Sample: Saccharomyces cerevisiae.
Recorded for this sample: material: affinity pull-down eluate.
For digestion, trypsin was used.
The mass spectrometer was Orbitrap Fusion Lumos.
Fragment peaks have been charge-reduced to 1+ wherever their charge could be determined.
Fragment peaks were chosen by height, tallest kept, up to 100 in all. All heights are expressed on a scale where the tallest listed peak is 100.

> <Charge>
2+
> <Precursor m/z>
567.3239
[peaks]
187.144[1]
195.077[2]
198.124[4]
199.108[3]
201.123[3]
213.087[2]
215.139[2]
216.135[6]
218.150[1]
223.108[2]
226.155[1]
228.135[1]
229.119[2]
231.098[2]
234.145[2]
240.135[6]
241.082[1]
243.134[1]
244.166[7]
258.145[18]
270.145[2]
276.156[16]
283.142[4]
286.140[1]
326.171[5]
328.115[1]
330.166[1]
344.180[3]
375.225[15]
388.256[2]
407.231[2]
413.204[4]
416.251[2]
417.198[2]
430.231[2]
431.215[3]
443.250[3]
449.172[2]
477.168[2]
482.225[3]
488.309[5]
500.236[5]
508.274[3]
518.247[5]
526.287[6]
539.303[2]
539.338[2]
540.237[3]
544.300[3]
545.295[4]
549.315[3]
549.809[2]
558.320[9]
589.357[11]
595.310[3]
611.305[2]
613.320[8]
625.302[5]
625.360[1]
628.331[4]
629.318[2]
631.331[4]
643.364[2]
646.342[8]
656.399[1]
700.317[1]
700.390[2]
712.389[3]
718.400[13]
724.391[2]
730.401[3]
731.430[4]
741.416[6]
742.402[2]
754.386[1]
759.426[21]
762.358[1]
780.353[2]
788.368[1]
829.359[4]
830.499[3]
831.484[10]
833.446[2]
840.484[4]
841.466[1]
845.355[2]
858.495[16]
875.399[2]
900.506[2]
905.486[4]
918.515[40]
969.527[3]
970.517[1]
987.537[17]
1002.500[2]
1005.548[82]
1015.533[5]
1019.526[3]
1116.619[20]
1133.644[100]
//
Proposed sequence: KSSLETIVEK, probability 0.99
Formula: C49H88N12O18 | Matched intensity: 74% | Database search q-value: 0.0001 | Stretches of unproven order: none
Interpreted peaks: int TI-CO = 187.144 | b2-H2O = 198.124 | b2-NH3 = 199.108 | int SL = 201.123 | int ET-H2O = 213.087 | int TI = 215.139 | b2 = 216.135 | int VE = 229.119 | int ET = 231.098 | int LE = 243.134 | y2-H2O = 258.145 | y2 = 276.156 | b3-NH3 = 286.140 | int LET-H2O = 326.171 | int SLE = 330.166 | int LET = 344.180 | y3 = 375.225 | a4 = 388.256 | b4 = 416.251 | int SSLE = 417.198 | int SLET = 431.215 | int ETIV = 443.250 | y4 = 488.309 | b5 = 545.295 | prec-H2O 2+ = 558.320 | y5 = 589.357 | b6-H2O = 628.331 | b6-NH3 = 629.318 | b6 = 646.342 | y6-H2O = 700.390 | y6 = 718.400 | a7 = 731.430 | b7-H2O = 741.416 | b7-NH3 = 742.402 | b7 = 759.426 | a8 = 830.499 | y7 = 831.484 | b8-H2O = 840.484 | b8-NH3 = 841.466 | b8 = 858.495 | y8-H2O = 900.506 | y8 = 918.515 | b9-H2O = 969.527 | b9-NH3 = 970.517 | b9 = 987.537 | y9 = 1005.548 | prec = 1133.644